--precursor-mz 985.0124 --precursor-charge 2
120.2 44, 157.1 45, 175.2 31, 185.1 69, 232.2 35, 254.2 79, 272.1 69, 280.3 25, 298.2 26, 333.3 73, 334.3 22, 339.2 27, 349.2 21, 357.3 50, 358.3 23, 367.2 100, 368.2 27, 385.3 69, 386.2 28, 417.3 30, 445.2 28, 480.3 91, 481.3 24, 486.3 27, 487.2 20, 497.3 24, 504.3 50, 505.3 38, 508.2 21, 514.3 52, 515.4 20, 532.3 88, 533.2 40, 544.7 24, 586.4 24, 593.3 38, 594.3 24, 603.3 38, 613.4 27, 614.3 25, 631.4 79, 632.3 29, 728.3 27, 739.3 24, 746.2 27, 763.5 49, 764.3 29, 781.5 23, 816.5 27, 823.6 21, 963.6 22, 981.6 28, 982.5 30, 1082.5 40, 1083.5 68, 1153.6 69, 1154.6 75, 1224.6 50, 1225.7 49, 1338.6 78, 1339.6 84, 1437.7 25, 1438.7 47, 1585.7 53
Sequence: SPSLFVNAATW[Dioxidation]GLLFTGR
Conf.: 90%
Modified residues: dioxidation on W11
Formula: C91H137N23O26
Error: -0.1 ppm
Matched intensity: 60%
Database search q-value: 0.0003
Neutral mass: 1968.010 Da
Labelled peaks: 175.2 y1 +R, 232.2 y2 +G, 333.3 y3 +T, 480.3 y4 +F, 593.3 y5 +L, 763.5 y7 +GL, 981.6 y8 +W[Dioxidation], 1082.5 y9 +T, 1153.6 y10 +A, 1224.6 y11 +A, 1338.6 y12 +N, 1437.7 y13 +V, 185.1 b2 +SP, 272.1 b3 +S, 385.3 b4 +L, 532.3 b5 +F, 631.4 b6 +V, 816.5 b8 +NA, 254.2 b3-H2O, 367.2 b4-H2O, 514.3 b5-H2O, 613.4 b6-H2O, 728.3 b7-NH3, 157.1 a2, 504.3 a5, 120.2 imm. F, 368.2 b4-H2O+i, 481.3 y4+i, 515.4 b5-H2O+i, 533.2 b5+i, 632.3 b6+i, 764.3 y7+i

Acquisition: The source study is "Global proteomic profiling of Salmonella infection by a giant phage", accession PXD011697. Conditions of this sample: organism: Salmonella enterica serovar Typhimurium; material: cells; medium: M9CA medium with glucose. The digesting enzyme was trypsin. Instrument = Orbitrap Fusion Lumos. The fragment scans are low resolution (about ±0.5 m/z).